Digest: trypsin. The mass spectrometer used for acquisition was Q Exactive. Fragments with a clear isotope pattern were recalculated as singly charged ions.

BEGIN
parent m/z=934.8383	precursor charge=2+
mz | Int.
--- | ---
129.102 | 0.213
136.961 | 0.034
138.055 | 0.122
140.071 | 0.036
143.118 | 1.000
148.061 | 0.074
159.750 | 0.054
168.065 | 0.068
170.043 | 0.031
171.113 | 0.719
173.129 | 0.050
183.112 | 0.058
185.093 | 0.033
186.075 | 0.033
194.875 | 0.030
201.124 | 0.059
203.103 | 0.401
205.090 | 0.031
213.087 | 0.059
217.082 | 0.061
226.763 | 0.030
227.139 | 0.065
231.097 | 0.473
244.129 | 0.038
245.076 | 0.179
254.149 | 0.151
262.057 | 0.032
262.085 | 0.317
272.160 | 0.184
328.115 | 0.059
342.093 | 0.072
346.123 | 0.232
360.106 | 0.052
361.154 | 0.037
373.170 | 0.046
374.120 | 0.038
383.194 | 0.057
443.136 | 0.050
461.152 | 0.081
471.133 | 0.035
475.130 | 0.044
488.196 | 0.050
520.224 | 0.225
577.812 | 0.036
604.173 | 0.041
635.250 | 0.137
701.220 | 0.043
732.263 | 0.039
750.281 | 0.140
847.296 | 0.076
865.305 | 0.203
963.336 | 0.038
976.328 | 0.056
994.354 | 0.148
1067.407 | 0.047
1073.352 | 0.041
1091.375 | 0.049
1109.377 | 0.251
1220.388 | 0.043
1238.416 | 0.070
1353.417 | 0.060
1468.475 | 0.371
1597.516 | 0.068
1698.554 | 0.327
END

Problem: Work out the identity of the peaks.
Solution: y1 +E (148.061) | y4 +KED (520.224) | y5 +D (635.250) | y6 +D (750.281) | y7 +D (865.305) | y8 +E (994.354) | y9 +D (1109.377) | y10 +E (1238.416) | y12 +DD (1468.475) | y13 +E (1597.516) | y14 +T (1698.554) | b2 +AV (171.113) | b3 +T (272.160) | y2-H2O (245.076) | y3-H2O (374.120) | y6-H2O (732.263) | y7-H2O (847.296) | y8-H2O (976.328) | y9-H2O (1091.375) | b3-H2O (254.149) | b4-H2O (383.194) | a2 (143.118) | internal VT-CO (173.129) | internal VT-H2O (183.112) | internal VT (201.124) | internal TE-CO (203.103) | internal TE-H2O (213.087) | internal TE (231.097) | internal DK (244.129) | internal TED-H2O (328.115) | internal EDD-H2O (342.093) | internal TED (346.123) | internal EDD (360.106) | internal DKE (373.170) | internal TEDD (461.152) | internal DDED (475.130) | internal DDKE (488.196)

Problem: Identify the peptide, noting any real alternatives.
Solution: AVTEDDEDEDDDKEDE - secure